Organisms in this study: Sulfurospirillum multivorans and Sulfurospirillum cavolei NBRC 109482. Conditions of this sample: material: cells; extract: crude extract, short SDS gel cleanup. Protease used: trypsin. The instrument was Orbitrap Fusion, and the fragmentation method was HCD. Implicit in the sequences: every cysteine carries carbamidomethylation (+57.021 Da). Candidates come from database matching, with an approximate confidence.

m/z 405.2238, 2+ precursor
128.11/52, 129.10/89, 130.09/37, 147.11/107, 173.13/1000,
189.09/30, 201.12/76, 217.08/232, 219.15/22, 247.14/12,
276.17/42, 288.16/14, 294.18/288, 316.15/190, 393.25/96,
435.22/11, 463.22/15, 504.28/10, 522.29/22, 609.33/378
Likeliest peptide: SISEVFK
Assignment confidence: 99%
Other possibilities: none found
Molecular formula: C37H60N8O12 | Theoretical neutral mass: 808.4331 Da | Intensity explained: 98% | Protein's organism: Sulfurospirillum multivorans
Labelled peaks:
129.10,y1-H2O
130.09,y1-NH3
147.11,y1
173.13,a2
189.09,SE-CO internal
201.12,b2
217.08,SE internal
219.15,VF-CO internal
247.14,VF internal
276.17,y2-H2O
288.16,b3
294.18,y2
316.15,SEV internal
393.25,y3
463.22,SEVF internal
504.28,y4-H2O
522.29,y4
609.33,y5